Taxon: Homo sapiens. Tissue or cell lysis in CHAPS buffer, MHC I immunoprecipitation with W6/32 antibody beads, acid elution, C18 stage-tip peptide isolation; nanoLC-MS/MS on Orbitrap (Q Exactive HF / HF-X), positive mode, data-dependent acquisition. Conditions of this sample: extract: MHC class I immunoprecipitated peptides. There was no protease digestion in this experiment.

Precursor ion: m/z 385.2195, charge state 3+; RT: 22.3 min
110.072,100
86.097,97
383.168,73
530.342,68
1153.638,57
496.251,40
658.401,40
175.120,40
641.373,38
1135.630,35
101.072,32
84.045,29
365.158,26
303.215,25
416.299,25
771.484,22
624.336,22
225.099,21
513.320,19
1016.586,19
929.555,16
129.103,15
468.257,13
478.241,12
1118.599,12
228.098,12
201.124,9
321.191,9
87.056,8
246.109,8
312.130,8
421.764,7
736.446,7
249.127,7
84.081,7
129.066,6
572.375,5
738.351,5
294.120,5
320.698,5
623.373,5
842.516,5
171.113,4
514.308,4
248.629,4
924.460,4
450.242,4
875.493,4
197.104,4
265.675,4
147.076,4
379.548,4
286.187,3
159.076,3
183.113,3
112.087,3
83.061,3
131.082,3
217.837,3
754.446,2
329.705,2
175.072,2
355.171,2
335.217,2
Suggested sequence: HSSALQNIKR [99%]
PTMs: none
Matched intensity: 85%
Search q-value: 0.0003
Protein: Vacuolar protein sorting-associated protein 45 (VPS45, Q9NRW7)
Precursor neutral mass: 1152.637 Da
Order taken from the database: none
Ions assigned: 84.045 -> Q-NH3 immonium, 84.081 -> K-NH3 immonium, 86.097 -> L/I immonium, 87.056 -> N immonium, 101.072 -> Q immonium, 110.072 -> H immonium, 112.087 -> R-NH3 immonium, 131.082 -> SA-CO internal, 147.076 -> SS-CO internal, 159.076 -> SA internal, 175.072 -> SS internal, 175.120 -> y1, 197.104 -> a2, 225.099 -> b2, 228.098 -> SSA-H2O internal, 246.109 -> SSA internal, 248.629 -> b5²⁺, 265.675 -> y4²⁺, 286.187 -> y2-NH3, 294.120 -> b3-H2O, 303.215 -> y2, 312.130 -> b3, 321.191 -> y5-NH3²⁺, 329.705 -> y5²⁺, 355.171 -> a4, 365.158 -> b4-H2O, 379.548 -> precursor-NH3³⁺, 383.168 -> b4, 416.299 -> y3, 421.764 -> y7²⁺, 468.257 -> a5, 478.241 -> b5-H2O, 496.251 -> b5, 513.320 -> y4-NH3, 530.342 -> y4, 641.373 -> y5-NH3, 658.401 -> y5, 738.351 -> b7, 771.484 -> y6, 842.516 -> y7, 929.555 -> y8, 1016.586 -> y9, 1153.638 -> precursor